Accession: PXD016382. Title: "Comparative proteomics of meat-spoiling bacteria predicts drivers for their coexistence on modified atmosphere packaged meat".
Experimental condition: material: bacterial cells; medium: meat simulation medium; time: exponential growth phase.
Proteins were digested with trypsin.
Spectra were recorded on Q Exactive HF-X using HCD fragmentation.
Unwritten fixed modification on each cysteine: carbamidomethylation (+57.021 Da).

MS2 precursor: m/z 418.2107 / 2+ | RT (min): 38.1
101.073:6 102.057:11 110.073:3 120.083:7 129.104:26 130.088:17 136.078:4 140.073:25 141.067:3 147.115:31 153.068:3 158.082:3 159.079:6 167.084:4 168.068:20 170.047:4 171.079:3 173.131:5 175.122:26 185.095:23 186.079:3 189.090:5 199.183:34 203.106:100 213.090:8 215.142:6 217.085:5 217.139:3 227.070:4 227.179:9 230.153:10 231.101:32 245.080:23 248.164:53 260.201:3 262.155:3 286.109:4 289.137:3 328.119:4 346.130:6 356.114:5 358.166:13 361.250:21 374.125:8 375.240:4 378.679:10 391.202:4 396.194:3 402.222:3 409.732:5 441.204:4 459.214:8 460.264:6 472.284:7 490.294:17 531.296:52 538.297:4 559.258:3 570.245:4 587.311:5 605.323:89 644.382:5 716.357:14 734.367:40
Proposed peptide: TEDELTK
Confidence in the match: firm
Modifications: none | Chemical formula: C34H58N8O16 | Mass error: +11.7 ppm | Share of listed intensity explained: 64% | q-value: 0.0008 | Protein: Small ribosomal subunit protein uS13 (rpsM, A0A1D2JVK1) | Protein positions: 49-55 | Protein's organism: Brochothrix thermosphacta | Termini: one end was not made by the enzyme
Peak assignments: immonium E = 102.057 | y1-H2O = 129.104 | y1-NH3 = 130.088 | y1 = 147.115 | a2 = 203.106 | b2-H2O = 213.090 | int(LT) = 215.142 | int(ED-CO) = 217.085 | int(ED-H2O) = 227.070 | y2-H2O = 230.153 | b2 = 231.101 | int(ED) = 245.080 | y2 = 248.164 | b3-H2O = 328.119 | b3 = 346.130 | int(EDE-H2O) = 356.114 | int(DEL) = 358.166 | y3 = 361.250 | int(EDE) = 374.125 | int(DELT) = 459.214 | y4-H2O = 472.284 | y4 = 490.294 | b5-H2O = 570.245 | y5-H2O = 587.311 | y5 = 605.323 | y6-H2O = 716.357 | y6 = 734.367